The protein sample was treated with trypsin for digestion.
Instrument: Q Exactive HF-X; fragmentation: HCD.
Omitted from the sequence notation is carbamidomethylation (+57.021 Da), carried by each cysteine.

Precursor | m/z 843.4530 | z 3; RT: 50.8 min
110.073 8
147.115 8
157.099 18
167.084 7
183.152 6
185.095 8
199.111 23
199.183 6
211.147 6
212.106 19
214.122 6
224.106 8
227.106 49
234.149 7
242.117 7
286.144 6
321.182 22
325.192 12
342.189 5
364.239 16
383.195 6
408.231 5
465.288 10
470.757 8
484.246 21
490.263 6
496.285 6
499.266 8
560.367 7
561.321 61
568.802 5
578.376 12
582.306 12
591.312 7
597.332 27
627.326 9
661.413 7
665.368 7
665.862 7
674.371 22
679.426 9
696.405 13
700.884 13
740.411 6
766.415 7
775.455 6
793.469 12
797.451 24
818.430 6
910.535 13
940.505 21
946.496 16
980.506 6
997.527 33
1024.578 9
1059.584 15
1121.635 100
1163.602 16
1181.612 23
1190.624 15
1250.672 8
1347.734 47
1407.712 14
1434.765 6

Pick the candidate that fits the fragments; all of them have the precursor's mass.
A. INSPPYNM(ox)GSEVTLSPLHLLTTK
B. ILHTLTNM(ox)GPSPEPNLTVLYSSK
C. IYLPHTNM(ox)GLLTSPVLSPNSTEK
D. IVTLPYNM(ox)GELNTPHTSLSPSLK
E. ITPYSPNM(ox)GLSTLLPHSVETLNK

B, that is, ILHTLTNM(ox)GPSPEPNLTVLYSSK. In terms of matched b and y ions, the counts are 1 for A, 28 for B, 1 for C, 1 for D and 1 for E.

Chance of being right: 99%
Annotation:
m/z 147.115: y1
m/z 234.149: y2
m/z 321.182: y3
m/z 484.246: y4
m/z 597.332: y5
m/z 696.405: y6
m/z 797.451: y7
m/z 910.535: y8
m/z 1024.578: y9
m/z 1121.635: y10
m/z 561.321: y10 2+
m/z 1250.672: y11
m/z 1347.734: y12
m/z 674.371: y12 2+
m/z 1434.765: y13
m/z 766.415: y14 2+
m/z 364.239: b3
m/z 465.288: b4
m/z 578.376: b5
m/z 679.426: b6
m/z 793.469: b7
m/z 940.505: b8
m/z 470.757: b8 2+
m/z 997.527: b9
m/z 499.266: b9 2+
m/z 1181.612: b11
m/z 591.312: b11 2+
m/z 1407.712: b13
m/z 665.368: y12-H2O 2+
m/z 665.862: y12-NH3 2+
m/z 560.367: b5-H2O
m/z 661.413: b6-H2O
m/z 775.455: b7-H2O
m/z 980.506: b9-NH3
m/z 490.263: b9-H2O 2+
m/z 1163.602: b11-H2O
m/z 582.306: b11-H2O 2+
m/z 199.183: a2
m/z 157.099: internal PS-CO
m/z 167.084: internal PS-H2O
m/z 185.095: internal PS
m/z 199.111: internal PE-CO
m/z 212.106: internal PN
m/z 224.106: internal GPS-H2O
m/z 227.106: internal PE
m/z 242.117: internal GPS
m/z 325.192: internal PNL
m/z 110.073: immonium H